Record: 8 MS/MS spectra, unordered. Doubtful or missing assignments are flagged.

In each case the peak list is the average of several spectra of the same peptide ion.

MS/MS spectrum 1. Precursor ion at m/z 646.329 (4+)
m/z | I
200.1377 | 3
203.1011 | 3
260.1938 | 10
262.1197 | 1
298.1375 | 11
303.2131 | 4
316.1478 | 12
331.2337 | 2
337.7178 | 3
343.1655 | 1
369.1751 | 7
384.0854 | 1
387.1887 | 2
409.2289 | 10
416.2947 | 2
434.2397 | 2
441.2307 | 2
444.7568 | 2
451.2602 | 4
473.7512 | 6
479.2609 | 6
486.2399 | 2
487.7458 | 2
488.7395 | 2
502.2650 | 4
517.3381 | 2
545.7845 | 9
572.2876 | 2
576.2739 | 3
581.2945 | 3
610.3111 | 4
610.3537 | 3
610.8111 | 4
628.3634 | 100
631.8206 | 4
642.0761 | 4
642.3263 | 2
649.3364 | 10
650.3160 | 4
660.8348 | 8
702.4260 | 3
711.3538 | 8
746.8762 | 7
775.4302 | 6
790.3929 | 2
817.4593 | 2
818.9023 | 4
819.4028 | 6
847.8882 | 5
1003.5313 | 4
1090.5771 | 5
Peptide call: LKKGGFADEGSATTESDIEETLKR (prob. 0.99)
Mods: none | Molecular formula: C109H180N30O42 | Monoisotopic mass: 2581.2871 Da | Share of listed intensity explained: 79% | Cleavages seen: 15 of 23 | Organism: Zea mays
Explained peaks: 200.1377 is y3-NH3²⁺; 203.1011 is internal TT; 262.1197 is internal GGF; 298.1375 is internal SDI-H2O; 303.2131 is y2; 316.1478 is internal SDI; 409.2289 is b8²⁺; 416.2947 is y3; 444.7568 is y7²⁺; 473.7512 is b9²⁺; 502.2650 is b10²⁺; 517.3381 is y4; 545.7845 is b11²⁺; 572.2876 is b12-H2O²⁺; 581.2945 is b12²⁺; 610.3111 is y10²⁺; 610.8111 is y10²⁺+i; 628.3634 is y5-H2O; 631.8206 is b13²⁺; 642.0761 is precursor-NH3⁴⁺; 642.3263 is precursor-NH3⁴⁺+i; 660.8348 is y11²⁺; 702.4260 is b7; 711.3538 is y12²⁺; 746.8762 is b15²⁺; 775.4302 is y6; 790.3929 is b16²⁺; 817.4593 is b8; 818.9023 is y15²⁺; 819.4028 is y15²⁺+i; 847.8882 is b17²⁺; 1003.5313 is b10; 1090.5771 is b11

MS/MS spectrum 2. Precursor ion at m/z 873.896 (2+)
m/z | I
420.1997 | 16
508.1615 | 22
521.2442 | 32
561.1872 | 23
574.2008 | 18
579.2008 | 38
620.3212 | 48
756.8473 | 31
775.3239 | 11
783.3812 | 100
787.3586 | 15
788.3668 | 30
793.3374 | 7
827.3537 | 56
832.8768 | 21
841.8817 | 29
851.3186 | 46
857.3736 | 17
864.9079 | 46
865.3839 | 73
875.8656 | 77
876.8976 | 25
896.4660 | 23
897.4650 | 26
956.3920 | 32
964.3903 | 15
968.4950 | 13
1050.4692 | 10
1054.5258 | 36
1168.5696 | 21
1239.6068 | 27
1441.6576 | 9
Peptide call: M(ox)SASDANSAIYVTDSAK (prob. 0.99)
Mods: oxidation on M1 | Molecular formula: C71H115N19O30S | Monoisotopic mass: 1745.7778 Da | Share of listed intensity explained: 62% | Cleavages seen: 10 of 16
Explained peaks: 420.1997 is y4; 508.1615 is b5; 521.2442 is y5; 561.1872 is b6-H2O; 579.2008 is b6; 620.3212 is y6; 756.8473 is y15²⁺; 783.3812 is y7; 841.8817 is precursor-CH4SO²⁺; 851.3186 is b9; 865.3839 is precursor-NH3²⁺; 896.4660 is y8; 897.4650 is y8+i; 964.3903 is b10; 1054.5258 is y10; 1168.5696 is y11; 1239.6068 is y12; 1441.6576 is y14

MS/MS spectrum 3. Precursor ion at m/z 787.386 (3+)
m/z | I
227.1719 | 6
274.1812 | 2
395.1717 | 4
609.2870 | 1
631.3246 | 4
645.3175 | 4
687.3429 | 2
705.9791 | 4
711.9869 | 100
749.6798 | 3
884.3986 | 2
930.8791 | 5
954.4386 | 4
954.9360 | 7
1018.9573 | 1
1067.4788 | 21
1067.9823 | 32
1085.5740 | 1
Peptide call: LLPEAAPEHGEPMEDILEDVR (prob. 0.90)
Mods: none | Molecular formula: C102H162N26O36S | Monoisotopic mass: 2359.1366 Da | Share of listed intensity explained: 89% | Cleavages seen: 6 of 20
Explained peaks: 227.1719 is b2; 274.1812 is y2; 631.3246 is y5; 711.9869 is y19³⁺; 749.6798 is y20³⁺; 954.4386 is y17²⁺; 954.9360 is y17²⁺+i; 1018.9573 is y18²⁺; 1067.4788 is y19²⁺; 1067.9823 is y19²⁺+i

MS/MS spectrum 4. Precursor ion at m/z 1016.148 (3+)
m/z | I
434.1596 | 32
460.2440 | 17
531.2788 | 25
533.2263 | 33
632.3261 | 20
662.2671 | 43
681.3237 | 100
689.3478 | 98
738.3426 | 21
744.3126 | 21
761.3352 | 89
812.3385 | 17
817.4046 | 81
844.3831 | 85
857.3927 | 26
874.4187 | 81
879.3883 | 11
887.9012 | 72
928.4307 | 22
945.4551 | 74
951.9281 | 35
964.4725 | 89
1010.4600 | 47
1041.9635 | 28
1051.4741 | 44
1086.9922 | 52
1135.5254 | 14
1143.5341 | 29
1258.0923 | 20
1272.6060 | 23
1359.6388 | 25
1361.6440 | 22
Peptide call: NDGFVEVLAAQQSPDNPNWFQGTADAVR (prob. 0.99)
Mods: none | Molecular formula: C133H196N38O45 | Monoisotopic mass: 3045.4217 Da | Share of listed intensity explained: 94% | Cleavages seen: 17 of 27
Explained peaks: 434.1596 is b4; 460.2440 is y4; 531.2788 is y5; 533.2263 is b5; 632.3261 is y6; 662.2671 is b6; 681.3237 is y12²⁺; 689.3478 is y7; 738.3426 is y13²⁺; 744.3126 is b7-NH3; 761.3352 is b7; 817.4046 is y8; 844.3831 is y15²⁺; 857.3927 is b8-NH3; 874.4187 is b8; 879.3883 is y16-NH3²⁺; 887.9012 is y16²⁺; 928.4307 is b9-NH3; 945.4551 is b9; 951.9281 is y17²⁺; 964.4725 is y9; 1010.4600 is precursor-NH3³⁺; 1051.4741 is y19²⁺; 1086.9922 is y20²⁺; 1143.5341 is y21²⁺; 1272.6060 is b12; 1359.6388 is b13; 1361.6440 is y12

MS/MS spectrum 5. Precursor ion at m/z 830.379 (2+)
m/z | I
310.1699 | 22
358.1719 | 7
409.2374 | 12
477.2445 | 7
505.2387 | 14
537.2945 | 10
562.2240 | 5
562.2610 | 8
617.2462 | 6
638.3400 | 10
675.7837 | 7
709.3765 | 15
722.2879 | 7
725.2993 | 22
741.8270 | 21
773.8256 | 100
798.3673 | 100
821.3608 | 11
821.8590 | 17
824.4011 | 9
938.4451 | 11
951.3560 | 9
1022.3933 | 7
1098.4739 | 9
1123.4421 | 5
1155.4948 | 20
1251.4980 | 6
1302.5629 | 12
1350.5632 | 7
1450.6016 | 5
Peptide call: LPM(ox)FGC(cam)NDATQVYK (prob. 0.99)
Mods: oxidation on M3 and carbamidomethylation on C6 | Molecular formula: C72H110N18O23S2 | Monoisotopic mass: 1658.7433 Da | Share of listed intensity explained: 95% | Cleavages seen: 12 of 13 | Organism: Zea mays
Explained peaks: 310.1699 is y2; 358.1719 is b3; 409.2374 is y3; 477.2445 is a4; 505.2387 is b4; 537.2945 is y4; 562.2610 is b5; 638.3400 is y5; 709.3765 is y6; 722.2879 is b6; 725.2993 is y12²⁺; 741.8270 is y13-CH4SO²⁺; 773.8256 is y13²⁺; 798.3673 is precursor-CH4SO²⁺; 821.3608 is precursor-H2O²⁺; 821.8590 is precursor-NH3²⁺; 824.4011 is y7; 938.4451 is y8; 951.3560 is b8; 1022.3933 is b9; 1098.4739 is y9; 1123.4421 is b10; 1155.4948 is y10; 1251.4980 is b11; 1302.5629 is y11; 1350.5632 is b12

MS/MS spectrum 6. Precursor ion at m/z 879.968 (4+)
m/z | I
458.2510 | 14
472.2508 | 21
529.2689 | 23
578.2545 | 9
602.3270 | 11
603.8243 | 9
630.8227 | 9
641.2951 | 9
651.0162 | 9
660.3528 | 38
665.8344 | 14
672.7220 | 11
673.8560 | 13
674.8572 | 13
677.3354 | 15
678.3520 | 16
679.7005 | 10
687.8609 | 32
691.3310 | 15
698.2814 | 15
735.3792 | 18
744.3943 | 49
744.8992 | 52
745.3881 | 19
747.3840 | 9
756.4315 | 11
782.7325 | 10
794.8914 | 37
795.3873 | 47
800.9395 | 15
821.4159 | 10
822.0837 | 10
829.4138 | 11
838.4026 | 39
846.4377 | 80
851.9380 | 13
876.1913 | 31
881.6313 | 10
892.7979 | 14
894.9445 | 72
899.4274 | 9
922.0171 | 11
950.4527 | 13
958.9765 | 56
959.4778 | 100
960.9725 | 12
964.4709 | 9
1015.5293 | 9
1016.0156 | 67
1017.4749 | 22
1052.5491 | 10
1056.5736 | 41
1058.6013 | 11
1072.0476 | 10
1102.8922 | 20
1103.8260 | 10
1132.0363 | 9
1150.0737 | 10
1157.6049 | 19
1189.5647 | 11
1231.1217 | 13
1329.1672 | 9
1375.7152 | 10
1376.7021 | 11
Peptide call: LPPGPPTWPIFGNLLQLSPLPHKDFAQFC(cam)TK (prob. 0.90)
Mods: carbamidomethylation on C29 | Molecular formula: C168H250N40O41S | Monoisotopic mass: 3515.8428 Da | Share of listed intensity explained: 48% | Cleavages seen: 12 of 30
Explained peaks: 529.2689 is internal PIFGN; 641.2951 is y10²⁺; 660.3528 is b7; 677.3354 is y17³⁺; 794.8914 is y13²⁺; 795.3873 is y13²⁺+i; 829.4138 is y14-H2O²⁺; 838.4026 is y14²⁺; 846.4377 is b8; 894.9445 is y15²⁺; 950.4527 is y16-NH3²⁺; 958.9765 is y16²⁺; 959.4778 is y16²⁺+i; 1015.5293 is y17²⁺; 1056.5736 is b10; 1072.0476 is y18²⁺; 1102.8922 is y29³⁺; 1157.6049 is y20²⁺; 1231.1217 is y21²⁺

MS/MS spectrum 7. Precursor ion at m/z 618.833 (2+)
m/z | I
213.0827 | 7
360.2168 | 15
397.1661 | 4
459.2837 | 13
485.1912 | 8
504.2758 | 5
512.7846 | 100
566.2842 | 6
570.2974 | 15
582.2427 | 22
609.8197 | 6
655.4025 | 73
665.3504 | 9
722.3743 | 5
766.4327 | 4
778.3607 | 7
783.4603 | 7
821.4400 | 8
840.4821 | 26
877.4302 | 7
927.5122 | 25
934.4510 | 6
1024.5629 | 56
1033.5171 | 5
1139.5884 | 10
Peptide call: PDPSGQPVVGVGK (prob. 0.99)
Mods: none | Molecular formula: C54H89N15O18 | Monoisotopic mass: 1235.6510 Da | Share of listed intensity explained: 93% | Cleavages seen: 10 of 12
Explained peaks: 213.0827 is b2; 360.2168 is y4; 397.1661 is b4; 459.2837 is y5; 504.2758 is y11-NH3²⁺; 512.7846 is y11²⁺; 566.2842 is internal PSGQPV; 570.2974 is y12²⁺; 582.2427 is b6; 609.8197 is precursor-H2O²⁺; 655.4025 is y7; 766.4327 is y8-NH3; 778.3607 is b8; 783.4603 is y8; 840.4821 is y9; 877.4302 is b9; 927.5122 is y10; 934.4510 is b10; 1024.5629 is y11; 1033.5171 is b11; 1139.5884 is y12

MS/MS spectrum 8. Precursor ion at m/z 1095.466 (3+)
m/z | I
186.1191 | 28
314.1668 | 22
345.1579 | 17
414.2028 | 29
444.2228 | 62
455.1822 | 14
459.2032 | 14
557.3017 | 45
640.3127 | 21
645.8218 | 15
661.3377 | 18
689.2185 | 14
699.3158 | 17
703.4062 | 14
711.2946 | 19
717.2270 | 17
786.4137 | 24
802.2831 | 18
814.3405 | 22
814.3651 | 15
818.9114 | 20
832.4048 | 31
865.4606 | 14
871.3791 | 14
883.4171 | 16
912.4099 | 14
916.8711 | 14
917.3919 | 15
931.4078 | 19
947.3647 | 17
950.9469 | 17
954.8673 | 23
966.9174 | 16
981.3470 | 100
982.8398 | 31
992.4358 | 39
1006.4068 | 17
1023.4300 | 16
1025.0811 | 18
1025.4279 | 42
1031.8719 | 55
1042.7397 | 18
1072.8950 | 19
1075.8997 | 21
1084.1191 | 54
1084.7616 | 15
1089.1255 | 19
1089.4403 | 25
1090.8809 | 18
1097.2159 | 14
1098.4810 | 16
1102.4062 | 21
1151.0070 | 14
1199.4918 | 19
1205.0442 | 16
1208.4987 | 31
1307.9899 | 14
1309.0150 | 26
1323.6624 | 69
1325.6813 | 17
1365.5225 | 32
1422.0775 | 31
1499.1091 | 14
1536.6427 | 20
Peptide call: NVMVILDNHVSTPGWC(cam)C(cam)SNDDGN(deam)GFFGDR (prob. 0.70) or NVMVILDNHVSTPGWC(cam)C(cam)SN(deam)DDGNGFFGDR (prob. 0.20)
The peaks do not settle the modification site.
Explained peaks, taking the likeliest candidate: 186.1191 is a2; 345.1579 is b3; 444.2228 is b4; 557.3017 is b5; 802.2831 is y14-H2O²⁺; 832.4048 is b15²⁺; 912.4099 is b16²⁺; 981.3470 is y17²⁺; 992.4358 is b17²⁺; 1031.8719 is y18²⁺; 1089.4403 is precursor-H2O³⁺; 1199.4918 is b21-NH3²⁺; 1307.9899 is y23²⁺; 1323.6624 is b12

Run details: The sample was prepared from Zea mays. Fragmented using CID.